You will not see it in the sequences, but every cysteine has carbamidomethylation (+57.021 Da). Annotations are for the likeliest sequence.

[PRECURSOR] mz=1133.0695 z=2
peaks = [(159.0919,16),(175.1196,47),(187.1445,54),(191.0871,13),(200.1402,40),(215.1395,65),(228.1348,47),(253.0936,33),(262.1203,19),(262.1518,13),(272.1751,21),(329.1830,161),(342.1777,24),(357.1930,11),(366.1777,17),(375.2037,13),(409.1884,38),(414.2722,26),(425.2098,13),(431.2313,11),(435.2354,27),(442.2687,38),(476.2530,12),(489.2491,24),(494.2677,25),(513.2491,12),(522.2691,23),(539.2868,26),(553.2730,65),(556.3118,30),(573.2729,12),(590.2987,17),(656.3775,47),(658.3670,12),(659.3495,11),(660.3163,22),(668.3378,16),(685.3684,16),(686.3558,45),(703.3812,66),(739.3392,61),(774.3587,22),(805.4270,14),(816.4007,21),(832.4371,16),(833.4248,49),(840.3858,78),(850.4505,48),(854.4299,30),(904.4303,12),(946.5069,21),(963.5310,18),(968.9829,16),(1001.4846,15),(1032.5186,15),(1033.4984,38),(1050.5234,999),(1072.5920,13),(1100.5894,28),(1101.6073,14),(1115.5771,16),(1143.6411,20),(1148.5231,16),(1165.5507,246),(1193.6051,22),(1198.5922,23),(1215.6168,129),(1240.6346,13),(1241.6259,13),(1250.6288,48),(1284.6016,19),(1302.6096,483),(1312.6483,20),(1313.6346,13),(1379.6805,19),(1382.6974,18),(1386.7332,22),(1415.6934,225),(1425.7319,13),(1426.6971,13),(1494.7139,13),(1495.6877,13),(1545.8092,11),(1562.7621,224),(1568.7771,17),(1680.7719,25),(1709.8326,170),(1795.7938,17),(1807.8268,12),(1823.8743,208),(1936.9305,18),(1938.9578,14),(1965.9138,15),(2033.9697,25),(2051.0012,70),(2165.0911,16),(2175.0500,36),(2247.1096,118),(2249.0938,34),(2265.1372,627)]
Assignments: [(175.12, "y1+"), (187.14, "a2+"), (200.14, "int. LN-CO"), (215.14, "b2+"), (228.13, "int. LN"), (253.09, "int. HD"), (262.12, "int. NF"), (262.15, "y2+"), (329.18, "b3+"), (342.18, "int. NIN"), (366.18, "int. IHD"), (375.20, "int. INF"), (409.19, "int. NFF"), (414.27, "a4+"), (442.27, "b4+"), (489.25, "int. NINF"), (513.25, "int. FIHD"), (522.27, "int. INFF"), (539.29, "b5-NH3+"), (553.27, "y4+"), (556.31, "b5+"), (685.37, "b6-H2O+"), (686.36, "b6-NH3+"), (703.38, "b6+"), (739.34, "y6+"), (832.44, "b7-H2O+"), (833.42, "b7-NH3+"), (840.39, "y7+"), (850.45, "b7+"), (946.51, "b8-NH3+"), (963.53, "b8+"), (968.98, "y16++"), (1032.52, "y9-H2O+"), (1033.50, "y9-NH3+"), (1050.52, "y9+"), (1072.59, "a9+"), (1100.59, "b9+"), (1148.52, "y10-NH3+"), (1165.55, "y10+"), (1198.59, "b10-NH3+"), (1215.62, "b10+"), (1284.60, "y11-H2O+"), (1302.61, "y11+"), (1415.69, "y12+"), (1562.76, "y13+"), (1709.83, "y14+"), (1823.87, "y15+"), (2033.97, "y17-NH3+"), (2051.00, "y17+"), (2265.14, "p+")]
Assignment: TLNINFFIHDPITGEQYSR (confident)
Modified residues: none | Bonds covered: 14 of 18 | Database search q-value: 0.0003 | Species: Streptomyces rimosus

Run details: The specimen is from Streptomyces rimosus subsp. rimosus. Experimental condition: material: cells. Peptides were generated by digestion with trypsin. Tandem mass spectra were obtained on Q Exactive HF. Multiply charged fragments may be listed at their singly charged m/z, since the data were charge-deconvoluted.